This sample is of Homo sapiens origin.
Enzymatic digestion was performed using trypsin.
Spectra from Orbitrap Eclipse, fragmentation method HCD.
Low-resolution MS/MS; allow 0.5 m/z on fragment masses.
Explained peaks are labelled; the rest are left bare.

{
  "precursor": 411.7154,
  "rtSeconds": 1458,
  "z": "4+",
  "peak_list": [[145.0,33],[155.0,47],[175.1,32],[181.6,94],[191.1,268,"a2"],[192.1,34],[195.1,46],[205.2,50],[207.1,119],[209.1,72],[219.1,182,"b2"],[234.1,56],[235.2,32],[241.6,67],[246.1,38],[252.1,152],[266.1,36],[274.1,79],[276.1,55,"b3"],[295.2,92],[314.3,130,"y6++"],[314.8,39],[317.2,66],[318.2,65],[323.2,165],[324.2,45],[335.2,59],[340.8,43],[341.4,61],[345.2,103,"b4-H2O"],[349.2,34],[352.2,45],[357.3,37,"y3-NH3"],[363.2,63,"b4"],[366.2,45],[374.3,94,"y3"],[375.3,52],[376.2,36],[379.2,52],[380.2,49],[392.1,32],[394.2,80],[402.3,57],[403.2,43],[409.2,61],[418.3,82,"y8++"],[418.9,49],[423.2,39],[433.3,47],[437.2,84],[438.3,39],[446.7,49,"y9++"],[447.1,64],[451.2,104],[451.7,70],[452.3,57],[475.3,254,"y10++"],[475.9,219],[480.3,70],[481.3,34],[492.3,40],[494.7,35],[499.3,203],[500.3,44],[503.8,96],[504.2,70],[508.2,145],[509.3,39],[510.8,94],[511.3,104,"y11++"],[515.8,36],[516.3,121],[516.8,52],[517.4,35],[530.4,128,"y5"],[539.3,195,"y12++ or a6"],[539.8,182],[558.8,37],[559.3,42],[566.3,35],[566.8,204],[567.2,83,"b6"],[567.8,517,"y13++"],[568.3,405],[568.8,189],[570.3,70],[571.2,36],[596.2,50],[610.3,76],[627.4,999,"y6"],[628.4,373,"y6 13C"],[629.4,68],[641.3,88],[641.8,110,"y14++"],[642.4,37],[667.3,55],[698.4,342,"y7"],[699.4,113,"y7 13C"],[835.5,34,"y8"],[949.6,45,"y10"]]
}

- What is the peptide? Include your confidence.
  1. FAGSFGGAGGHAPGVARK (99%)